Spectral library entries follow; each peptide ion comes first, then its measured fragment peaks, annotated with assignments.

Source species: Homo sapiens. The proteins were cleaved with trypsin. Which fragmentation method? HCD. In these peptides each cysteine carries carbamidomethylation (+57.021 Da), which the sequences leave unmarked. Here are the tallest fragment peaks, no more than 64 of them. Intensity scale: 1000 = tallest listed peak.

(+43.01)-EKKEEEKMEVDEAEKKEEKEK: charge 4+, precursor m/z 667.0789
MZ = 240.134; y = 272
MZ = 258.145; y = 71; annotation = y2-H2O
MZ = 276.155; y = 70; annotation = y2
MZ = 395.718; y = 29; annotation = y6++
MZ = 442.228; y = 119
MZ = 459.767; y = 54; annotation = y7++
MZ = 481.269; y = 51
MZ = 507.749; y = 99
MZ = 559.807; y = 65; annotation = y9++
MZ = 572.269; y = 76
MZ = 581.303; y = 58
MZ = 621.805; y = 30
MZ = 624.323; y = 98; annotation = y10++
MZ = 626.310; y = 127
MZ = 635.067; y = 54
MZ = 635.311; y = 57
MZ = 644.317; y = 79; annotation = y5-H2O
MZ = 645.311; y = 67; annotation = y5-NH3
MZ = 647.321; y = 112
MZ = 647.570; y = 152
MZ = 647.820; y = 126
MZ = 651.824; y = 646
MZ = 652.074; y = 877
MZ = 652.322; y = 899; annotation = b10++
MZ = 654.318; y = 78
MZ = 656.324; y = 199
MZ = 656.576; y = 256
MZ = 656.825; y = 295
MZ = 658.071; y = 59
MZ = 658.319; y = 167
MZ = 658.569; y = 235
MZ = 658.818; y = 229
MZ = 660.333; y = 69; annotation = y16+++
MZ = 660.936; y = 29
MZ = 662.330; y = 71; annotation = y5
MZ = 662.574; y = 488; annotation = parent-H2O++++
MZ = 662.824; y = 1000; annotation = parent-NH3++++
MZ = 663.073; y = 796; annotation = parent-NH3++++ M+1
MZ = 679.318; y = 62
MZ = 681.838; y = 49; annotation = y11++
MZ = 697.336; y = 32
MZ = 703.336; y = 56; annotation = y17+++
MZ = 705.337; y = 56
MZ = 731.373; y = 82; annotation = y12++
MZ = 744.351; y = 31
MZ = 752.873; y = 109
MZ = 755.356; y = 94
MZ = 788.368; y = 54
MZ = 789.053; y = 112; annotation = y19+++
MZ = 790.430; y = 98; annotation = y6
MZ = 795.892; y = 123; annotation = y13++
MZ = 796.393; y = 144; annotation = y13++ M+1
MZ = 797.713; y = 46
MZ = 803.384; y = 84
MZ = 808.887; y = 51
MZ = 817.401; y = 78
MZ = 826.070; y = 49
MZ = 843.885; y = 51
MZ = 844.384; y = 71
MZ = 852.896; y = 31; annotation = y14-NH3++
MZ = 861.422; y = 139; annotation = y14++
MZ = 874.398; y = 51; annotation = b14++
MZ = 883.439; y = 119
MZ = 1093.475; y = 50
Probability correct: 0.98